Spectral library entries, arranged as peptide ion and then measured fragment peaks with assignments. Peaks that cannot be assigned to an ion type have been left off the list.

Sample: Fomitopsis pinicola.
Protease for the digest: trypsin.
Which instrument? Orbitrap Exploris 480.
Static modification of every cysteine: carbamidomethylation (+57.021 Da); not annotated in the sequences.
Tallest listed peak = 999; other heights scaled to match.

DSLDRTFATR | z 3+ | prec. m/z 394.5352
120.0809: 469 "immonium F"
173.1288: 308 "internal SL-CO"
175.0716: 710 "a2"
175.1190: 967 "y1"
201.1233: 162 "internal SL"
203.0667: 252 "b2"
347.2037: 515 "y3"
376.2138: 797 "y6^2"
433.7285: 952 "y7^2"
490.2697: 999 "y8^2"
524.7850: 170 "y9-H2O^2"
533.7831: 383 "y9^2"
849.4230: 133 "y7-NH3"
Probability: 99%

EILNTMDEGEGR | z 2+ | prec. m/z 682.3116
215.1393: 999 "a2"
225.1255: 94 "b2-H2O"
228.1346: 168 "internal LN"
232.1400: 184 "y2"
243.1337: 515 "b2"
418.2056: 158 "y4"
547.2506: 241 "y5"
662.2736: 327 "y6"
793.3154: 470 "y7"
894.3626: 396 "y8"
991.3840: 225 "y9-NH3"
1008.3965: 509 "y9"
1121.4904: 438 "y10"
Probability: 99%

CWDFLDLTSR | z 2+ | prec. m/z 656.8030
120.0808: 423 "immonium F"
133.0425: 267 "a1"
319.1210: 733 "a2"
462.1462: 374 "b3"
476.2831: 317 "y4"
591.3076: 327 "y5"
704.3942: 341 "y6"
851.4706: 495 "y7"
966.4885: 999 "y8"
Probability: 99%